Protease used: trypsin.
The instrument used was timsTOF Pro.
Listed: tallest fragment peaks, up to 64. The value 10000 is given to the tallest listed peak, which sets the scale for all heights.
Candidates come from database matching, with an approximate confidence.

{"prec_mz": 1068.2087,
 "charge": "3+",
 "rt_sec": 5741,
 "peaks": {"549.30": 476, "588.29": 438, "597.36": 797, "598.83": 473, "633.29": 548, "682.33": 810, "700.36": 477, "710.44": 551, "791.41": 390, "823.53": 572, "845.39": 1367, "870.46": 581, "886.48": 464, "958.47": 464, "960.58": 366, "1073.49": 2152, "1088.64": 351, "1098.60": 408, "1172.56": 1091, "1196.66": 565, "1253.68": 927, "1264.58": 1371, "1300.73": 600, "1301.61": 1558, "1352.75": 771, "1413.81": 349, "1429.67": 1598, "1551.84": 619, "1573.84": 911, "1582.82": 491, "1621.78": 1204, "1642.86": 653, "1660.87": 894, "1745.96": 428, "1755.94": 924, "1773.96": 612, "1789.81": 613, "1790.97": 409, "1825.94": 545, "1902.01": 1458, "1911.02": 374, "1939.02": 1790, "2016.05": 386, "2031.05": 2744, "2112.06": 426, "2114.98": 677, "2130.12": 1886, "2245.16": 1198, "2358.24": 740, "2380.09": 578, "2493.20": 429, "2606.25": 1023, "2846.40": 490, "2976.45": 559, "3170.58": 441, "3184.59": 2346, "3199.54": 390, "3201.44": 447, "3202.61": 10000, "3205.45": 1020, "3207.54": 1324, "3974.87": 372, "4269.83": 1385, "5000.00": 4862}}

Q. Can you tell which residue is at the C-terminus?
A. Lysine (K).

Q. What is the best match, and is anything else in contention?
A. ILEQILIHQPDLC(cam)SLQEVDIYDC(cam)FLK, probability 99%

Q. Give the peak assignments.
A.
ion	m/z
parent	3202.61
b17	2031.05
y8	1073.49
b18	2130.12
y11	1429.67
y10	1301.61
b16	1902.01
y6	845.39
b19	2245.16
y9	1172.56
y21	2606.25
b15-H2O	1755.94
b13	1573.84
b14	1660.87
y5	682.33
b5	597.36
b20	2358.24
y17	2114.98
b14-H2O	1642.86
y14	1789.81
b15	1773.96
b11	1300.73
y19	2380.09
b7	823.53
y24	2976.45
b6	710.44
y7	958.47
y20	2493.20
a15	1745.96
b8	960.58
b9	1088.64
b12	1413.81

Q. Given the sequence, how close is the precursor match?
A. The m/z calculates to 1068.2103, so the error is -1.5 ppm.